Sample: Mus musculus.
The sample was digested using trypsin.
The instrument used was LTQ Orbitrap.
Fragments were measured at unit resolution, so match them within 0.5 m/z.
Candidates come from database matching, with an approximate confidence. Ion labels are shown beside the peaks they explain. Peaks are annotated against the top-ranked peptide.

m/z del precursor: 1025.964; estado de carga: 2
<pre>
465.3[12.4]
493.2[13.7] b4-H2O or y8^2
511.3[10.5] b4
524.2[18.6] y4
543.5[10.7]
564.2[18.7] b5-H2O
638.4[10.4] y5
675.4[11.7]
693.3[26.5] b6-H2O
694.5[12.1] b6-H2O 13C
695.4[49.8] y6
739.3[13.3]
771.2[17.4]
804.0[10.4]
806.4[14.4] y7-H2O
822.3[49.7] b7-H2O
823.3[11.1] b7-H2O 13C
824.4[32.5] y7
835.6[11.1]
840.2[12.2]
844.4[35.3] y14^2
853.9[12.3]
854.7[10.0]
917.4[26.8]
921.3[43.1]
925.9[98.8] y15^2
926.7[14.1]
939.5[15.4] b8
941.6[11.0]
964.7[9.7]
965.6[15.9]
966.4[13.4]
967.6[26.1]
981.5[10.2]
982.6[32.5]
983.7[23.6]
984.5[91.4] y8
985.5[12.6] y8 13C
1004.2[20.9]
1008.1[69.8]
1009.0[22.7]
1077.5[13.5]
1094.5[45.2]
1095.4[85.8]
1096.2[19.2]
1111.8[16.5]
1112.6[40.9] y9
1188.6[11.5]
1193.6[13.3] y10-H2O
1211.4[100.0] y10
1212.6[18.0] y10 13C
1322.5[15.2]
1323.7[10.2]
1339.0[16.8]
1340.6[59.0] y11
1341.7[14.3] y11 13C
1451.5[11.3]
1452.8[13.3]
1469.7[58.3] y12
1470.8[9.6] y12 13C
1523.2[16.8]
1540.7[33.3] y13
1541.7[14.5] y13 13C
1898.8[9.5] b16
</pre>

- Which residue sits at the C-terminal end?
  K, that is, lysine.

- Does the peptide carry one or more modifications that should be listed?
  The answer is yes: carbamidomethylation on C10 and a heavy SILAC label on K17.

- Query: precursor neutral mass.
  2049.913 Da; that is (m/z − 1.00728) times 2.

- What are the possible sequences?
  1. TVYFAEEVQC(cam)EGNSFHK(+6), 0.99

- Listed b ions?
  b4, b8 and b16.

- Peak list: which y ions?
  y4, y5, y6, y7, y8, y9, y10, y11, y12, y13, y14 and y15.